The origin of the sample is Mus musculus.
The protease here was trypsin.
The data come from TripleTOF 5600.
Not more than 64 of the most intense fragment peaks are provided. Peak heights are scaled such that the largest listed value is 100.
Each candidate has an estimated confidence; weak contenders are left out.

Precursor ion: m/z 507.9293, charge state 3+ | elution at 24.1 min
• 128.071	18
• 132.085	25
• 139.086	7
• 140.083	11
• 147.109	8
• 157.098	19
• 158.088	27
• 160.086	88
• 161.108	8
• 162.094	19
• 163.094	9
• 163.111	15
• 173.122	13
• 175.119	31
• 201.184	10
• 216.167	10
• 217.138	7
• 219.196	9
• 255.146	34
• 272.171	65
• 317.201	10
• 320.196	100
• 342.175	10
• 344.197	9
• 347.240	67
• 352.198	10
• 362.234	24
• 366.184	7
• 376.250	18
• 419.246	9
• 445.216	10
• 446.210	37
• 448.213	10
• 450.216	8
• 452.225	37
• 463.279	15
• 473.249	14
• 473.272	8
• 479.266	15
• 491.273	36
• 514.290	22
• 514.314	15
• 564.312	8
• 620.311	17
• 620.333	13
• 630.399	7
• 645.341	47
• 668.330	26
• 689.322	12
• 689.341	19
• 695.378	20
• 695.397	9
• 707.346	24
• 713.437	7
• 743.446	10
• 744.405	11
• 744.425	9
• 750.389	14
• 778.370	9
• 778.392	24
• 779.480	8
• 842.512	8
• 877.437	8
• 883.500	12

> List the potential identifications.
[+304.2054]-GEESAVMLEPR
Confidence: near certain, 99%

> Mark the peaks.
y1	175.119
y2-NH3	255.146
y2	272.171
int. VML	344.197
b1	362.234
a2	463.279
b2-H2O	473.272
b2	491.273
y4	514.290
b3	620.311
y5	645.341
b4-H2O	689.341
b4	707.346
y6	744.405
a5	750.389
b5	778.392

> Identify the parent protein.
Carboxypeptidase Q (Cpq, Q9WVJ3), residues 114 to 124.

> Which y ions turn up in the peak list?
y1, y2, y4, y5 and y6.